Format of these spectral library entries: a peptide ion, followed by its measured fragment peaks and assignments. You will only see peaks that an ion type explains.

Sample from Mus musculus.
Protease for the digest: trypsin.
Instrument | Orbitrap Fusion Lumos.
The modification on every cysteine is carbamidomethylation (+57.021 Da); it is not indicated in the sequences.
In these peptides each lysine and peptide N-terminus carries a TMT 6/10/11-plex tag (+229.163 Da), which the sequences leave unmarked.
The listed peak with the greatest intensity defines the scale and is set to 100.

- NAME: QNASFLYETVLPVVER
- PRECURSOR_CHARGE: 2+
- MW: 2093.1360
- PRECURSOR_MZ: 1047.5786
Ion m/z|Relative intensity|Ion
120.081|12|immonium F
136.076|31|immonium Y
169.134|17|int. PV-CO
175.119|41|y(1)
183.113|31|int. TV-H2O
197.129|20|int. PV
201.123|7|int. TV
211.108|13|int. VE-H2O
229.119|7|int. VE
230.170|100|whole tag
296.197|32|int. PVV
330.234|21|a(1)
358.229|31|b(1)
386.205|7|y(3)-NH3
472.272|29|b(2)
515.315|12|a(3)
543.309|15|b(3)
582.324|7|y(5)-NH3
599.352|21|y(5)
612.330|7|b(4)-H2O
630.341|29|b(4)
749.414|11|a(5)
777.410|28|b(5)
890.494|40|b(6)
912.550|17|y(8)
1182.591|8|b(8)
1204.657|13|y(10)
Confidence: 0.99

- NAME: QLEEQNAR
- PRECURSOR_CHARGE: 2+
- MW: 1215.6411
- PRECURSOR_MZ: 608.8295
Ion m/z|Relative intensity|Ion
158.093|35|y(1)-NH3
175.119|83|y(1)
186.088|10|int. NA
229.130|15|y(2)-NH3
230.171|100|whole tag
246.156|18|y(2)
330.234|39|a(1)
343.173|20|y(3)-NH3
358.229|81|b(1)
360.200|10|y(3)
443.318|10|a(2)
471.313|61|b(2)
488.258|42|y(4)
572.361|17|a(3)
600.317|15|precursor-NH3(2+)
600.356|88|b(3)
617.301|41|y(5)
701.404|18|a(4)
729.399|62|b(4)
746.344|23|y(6)
829.463|10|a(5)
857.457|40|b(5)
859.427|47|y(7)
971.499|21|b(6)
Confidence: 0.99

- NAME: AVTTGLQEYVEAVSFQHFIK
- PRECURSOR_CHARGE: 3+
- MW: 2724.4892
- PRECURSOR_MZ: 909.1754
Ion m/z|Relative intensity|Ion
120.081|11|immonium F
136.076|63|immonium Y
171.113|9|int. GL
229.119|7|int. VE
230.171|64|whole tag
257.140|9|int. HF-CO
258.109|20|int. QE
273.213|11|a(1)
285.135|12|int. HF
301.208|31|b(1)
372.282|8|a(2)
376.277|74|y(1)
400.277|23|b(2)
413.194|12|int. FQH
489.361|61|y(2)
501.324|22|b(3)
602.372|23|b(4)
636.429|51|y(3)
641.383|11|b(5)-H2O
659.394|100|b(5)
744.482|14|a(6)
772.478|67|b(6)
900.536|19|b(7)
901.540|19|y(5)
1001.586|9|a(8)
1029.579|73|b(8)
1135.645|15|y(7)
1192.643|29|b(9)
Confidence: 0.99